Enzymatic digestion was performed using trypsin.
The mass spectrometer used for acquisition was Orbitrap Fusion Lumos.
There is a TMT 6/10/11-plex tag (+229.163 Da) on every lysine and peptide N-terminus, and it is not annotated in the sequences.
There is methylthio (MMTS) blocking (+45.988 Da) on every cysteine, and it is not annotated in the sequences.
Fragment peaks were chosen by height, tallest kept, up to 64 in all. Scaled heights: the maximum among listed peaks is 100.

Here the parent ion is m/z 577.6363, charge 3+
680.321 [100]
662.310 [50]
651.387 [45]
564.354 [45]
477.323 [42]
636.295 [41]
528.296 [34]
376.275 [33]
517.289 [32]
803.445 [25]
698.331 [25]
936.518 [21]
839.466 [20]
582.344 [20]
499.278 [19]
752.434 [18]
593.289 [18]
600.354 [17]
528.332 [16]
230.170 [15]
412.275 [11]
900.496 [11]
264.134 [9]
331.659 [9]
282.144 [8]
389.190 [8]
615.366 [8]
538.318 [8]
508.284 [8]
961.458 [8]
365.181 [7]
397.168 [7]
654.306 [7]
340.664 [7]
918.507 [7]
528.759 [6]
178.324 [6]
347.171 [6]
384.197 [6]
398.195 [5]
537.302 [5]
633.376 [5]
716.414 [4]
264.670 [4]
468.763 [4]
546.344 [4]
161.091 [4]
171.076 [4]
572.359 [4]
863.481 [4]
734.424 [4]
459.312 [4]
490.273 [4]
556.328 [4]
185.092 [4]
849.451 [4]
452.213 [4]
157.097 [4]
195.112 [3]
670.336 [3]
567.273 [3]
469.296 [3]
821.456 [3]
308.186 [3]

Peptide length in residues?
12 amino acid residues.

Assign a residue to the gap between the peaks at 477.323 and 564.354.
Spacing 87.031 -> serine (S), residue mass 87.032.

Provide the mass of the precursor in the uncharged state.
1729.887 Da, found by subtracting 1.00728 from the m/z and multiplying the difference by 3.

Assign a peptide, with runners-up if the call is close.
S[+79.9663]ITSPPSTSSTK - high

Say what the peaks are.
internal SP-CO	157.097
internal SP	185.092
internal PP	195.112
tag ion	230.170
internal SPP-H2O	264.134
internal SPP	282.144
y1	376.275
b1	397.168
b2-H3PO4	412.275
y2-H2O	459.312
y7²⁺	468.763
y2	477.323
y8-H2O²⁺	508.284
y8²⁺	517.289
y3-H2O	546.344
y3	564.354
b3-H2O	593.289
b4-H3PO4	600.354
y4-H2O	633.376
y4	651.387
a4	670.336
b4-H2O	680.321
b4	698.331
y5-H2O	734.424
y5	752.434
y6-H2O	821.456
y6	839.466
y7-H2O	918.507
y7	936.518
b7-H2O	961.458

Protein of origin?
Nuclear factor 1 X-type (Nfix, P70257), residues 265 to 276.

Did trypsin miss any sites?
There are none.

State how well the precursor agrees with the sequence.
From the calculated m/z, 577.6374, an error of -2.0 ppm follows.